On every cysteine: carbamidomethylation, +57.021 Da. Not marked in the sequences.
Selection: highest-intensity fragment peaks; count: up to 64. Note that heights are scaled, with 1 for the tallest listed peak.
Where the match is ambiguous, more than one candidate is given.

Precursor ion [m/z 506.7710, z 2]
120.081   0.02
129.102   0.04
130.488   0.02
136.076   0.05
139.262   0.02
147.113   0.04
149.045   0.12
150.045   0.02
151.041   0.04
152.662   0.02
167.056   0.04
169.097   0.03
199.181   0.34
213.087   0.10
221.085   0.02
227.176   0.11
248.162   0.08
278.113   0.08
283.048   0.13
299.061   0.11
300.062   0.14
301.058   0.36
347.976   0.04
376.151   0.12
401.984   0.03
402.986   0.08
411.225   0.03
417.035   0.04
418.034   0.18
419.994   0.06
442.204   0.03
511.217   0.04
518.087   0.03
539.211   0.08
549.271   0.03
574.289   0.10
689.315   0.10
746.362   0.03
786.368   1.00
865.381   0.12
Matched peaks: 147.113 -> y1, 248.162 -> y2, 411.225 -> y3, 574.289 -> y4, 689.315 -> y5, 786.368 -> y6, 227.176 -> b2, 129.102 -> y1-18, 199.181 -> a2, 213.087 -> internal-PD, 376.151 -> internal-PDY, 539.211 -> internal-PDYY, 136.076 -> imm. Y
Peptide: ILPDYYTK
Est. probability: 99%
Modified residues: none | Elemental formula: C49H73N9O14 | Theoretical neutral mass: 1011.5277 Da | Precursor mass error: -0.2 ppm | Explained intensity: 54% | Bonds covered: 6 of 7 | Measured neutral mass: 1011.527 Da

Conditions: Organisms in this study: Spodoptera frugiperda and Trichoplusia ni. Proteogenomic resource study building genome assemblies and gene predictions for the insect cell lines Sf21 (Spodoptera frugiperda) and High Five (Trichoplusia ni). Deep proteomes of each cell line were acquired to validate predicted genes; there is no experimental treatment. Conditions of this sample: strain: High Five; material: cells; extract: tryptic peptides, high pH reversed-phase prefractionated; method: MaxQuant Andromeda peak list, HCD FTMS. enzyme=trypsin. Fragment peaks have been charge-reduced to 1+ wherever their charge could be determined.